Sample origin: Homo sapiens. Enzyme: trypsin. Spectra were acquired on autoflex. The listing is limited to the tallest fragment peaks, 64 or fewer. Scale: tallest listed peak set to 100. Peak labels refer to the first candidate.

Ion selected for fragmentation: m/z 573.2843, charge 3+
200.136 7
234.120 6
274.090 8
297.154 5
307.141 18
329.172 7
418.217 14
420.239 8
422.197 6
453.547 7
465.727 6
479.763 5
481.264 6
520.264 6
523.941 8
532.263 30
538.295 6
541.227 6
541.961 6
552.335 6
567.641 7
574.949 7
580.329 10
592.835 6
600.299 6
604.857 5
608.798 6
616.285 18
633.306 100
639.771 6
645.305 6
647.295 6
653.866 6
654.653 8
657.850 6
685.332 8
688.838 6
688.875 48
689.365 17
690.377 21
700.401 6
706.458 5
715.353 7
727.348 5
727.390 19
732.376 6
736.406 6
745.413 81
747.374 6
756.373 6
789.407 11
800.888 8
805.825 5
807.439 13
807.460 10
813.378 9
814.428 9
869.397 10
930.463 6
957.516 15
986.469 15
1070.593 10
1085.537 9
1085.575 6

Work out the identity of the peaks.
418.217 is y3; 481.264 is b4; 532.263 is y4; 552.335 is a5; 580.329 is b5; 616.285 is y5-NH3; 633.306 is y5; 715.353 is y6-NH3; 727.390 is b6; 732.376 is y6; 789.407 is y7; 800.888 is y14-H2O 2+; 814.428 is b7; 986.469 is b9; 1085.537 is b10

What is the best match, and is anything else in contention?
- VMIHVFSDGVTNWGR [99%]

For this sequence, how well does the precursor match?
The deviation from the calculated m/z of 573.2875 is -5.5 ppm.

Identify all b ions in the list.
b4, b5, b6, b7, b9 and b10.

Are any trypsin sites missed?
No missed cleavages.

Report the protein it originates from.
Induced myeloid leukemia cell differentiation protein Mcl-1 (MCL1, Q07820), residues 249 to 263.